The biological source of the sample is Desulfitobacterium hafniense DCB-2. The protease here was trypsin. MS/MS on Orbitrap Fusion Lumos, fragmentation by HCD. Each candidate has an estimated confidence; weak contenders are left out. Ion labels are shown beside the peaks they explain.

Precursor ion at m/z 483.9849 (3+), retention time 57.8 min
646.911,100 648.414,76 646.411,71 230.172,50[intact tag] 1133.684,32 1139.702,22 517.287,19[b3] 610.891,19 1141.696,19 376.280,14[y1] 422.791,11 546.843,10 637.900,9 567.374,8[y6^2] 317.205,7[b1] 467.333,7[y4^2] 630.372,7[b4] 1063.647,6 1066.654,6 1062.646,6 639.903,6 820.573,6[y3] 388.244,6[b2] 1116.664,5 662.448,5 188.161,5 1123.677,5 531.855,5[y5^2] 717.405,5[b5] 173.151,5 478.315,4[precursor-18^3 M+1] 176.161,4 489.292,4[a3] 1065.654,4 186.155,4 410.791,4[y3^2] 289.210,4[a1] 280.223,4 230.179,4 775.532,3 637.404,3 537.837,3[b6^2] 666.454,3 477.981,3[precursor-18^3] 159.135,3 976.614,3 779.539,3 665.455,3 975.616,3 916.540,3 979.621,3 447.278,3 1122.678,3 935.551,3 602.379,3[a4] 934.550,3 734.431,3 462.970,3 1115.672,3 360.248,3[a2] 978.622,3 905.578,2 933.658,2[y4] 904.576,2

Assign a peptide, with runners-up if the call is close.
{"[+229.1629]-SAEISK[+229.1629]K[+229.1629]": "99%"}

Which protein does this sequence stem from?
Extracellular solute-binding protein family 3 (Dhaf_4550, B8FWQ3), residues 260 to 266.

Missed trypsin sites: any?
The chain stayed uncut after K6, which makes 1.

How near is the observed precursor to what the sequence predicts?
That is an error of +10.9 ppm, since the calculated m/z is 483.9796.